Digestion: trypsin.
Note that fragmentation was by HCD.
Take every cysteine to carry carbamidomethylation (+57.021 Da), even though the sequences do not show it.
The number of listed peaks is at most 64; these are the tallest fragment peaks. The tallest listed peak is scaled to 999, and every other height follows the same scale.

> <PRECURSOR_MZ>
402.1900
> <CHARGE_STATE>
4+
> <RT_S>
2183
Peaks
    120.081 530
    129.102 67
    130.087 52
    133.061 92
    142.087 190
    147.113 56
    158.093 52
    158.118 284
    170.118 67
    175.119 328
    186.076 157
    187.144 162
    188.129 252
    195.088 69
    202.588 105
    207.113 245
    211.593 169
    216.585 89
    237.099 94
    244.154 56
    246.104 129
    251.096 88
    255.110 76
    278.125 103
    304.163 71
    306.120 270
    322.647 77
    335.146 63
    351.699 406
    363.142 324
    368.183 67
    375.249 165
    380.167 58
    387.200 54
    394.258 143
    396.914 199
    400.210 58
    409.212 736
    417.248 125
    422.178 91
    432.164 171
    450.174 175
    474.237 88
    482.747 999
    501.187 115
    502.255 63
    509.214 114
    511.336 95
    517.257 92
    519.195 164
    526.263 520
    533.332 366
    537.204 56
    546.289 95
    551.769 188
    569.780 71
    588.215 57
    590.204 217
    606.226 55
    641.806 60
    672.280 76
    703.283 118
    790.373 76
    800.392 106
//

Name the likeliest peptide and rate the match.
* EGHGSSSFDRELER	90%

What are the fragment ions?
120.081: F immonium, 158.093: y1-NH3, 175.119: y1, 195.088: internal GH, 304.163: y2, 306.120: b3-H2O, 351.699: y5^2, 363.142: b4-H2O, 400.210: y6-H2O^2, 409.212: y6^2, 417.248: y3, 450.174: b5-H2O, 474.237: y7-NH3^2, 482.747: y7^2, 517.257: y8-H2O^2, 526.263: y8^2, 537.204: b6-H2O, 546.289: y4, 569.780: y9^2, 641.806: y11^2, 800.392: y6-NH3

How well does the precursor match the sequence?
The m/z should be 402.1868 in theory, so the error is +8.1 ppm.

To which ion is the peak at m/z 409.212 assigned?
m/z 409.212 corresponds to y6^2, i.e. the last 6 residues (DRELER), charge 2+.

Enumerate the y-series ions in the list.
y1, y2, y3, y4, y5, y6, y7, y8, y9 and y11.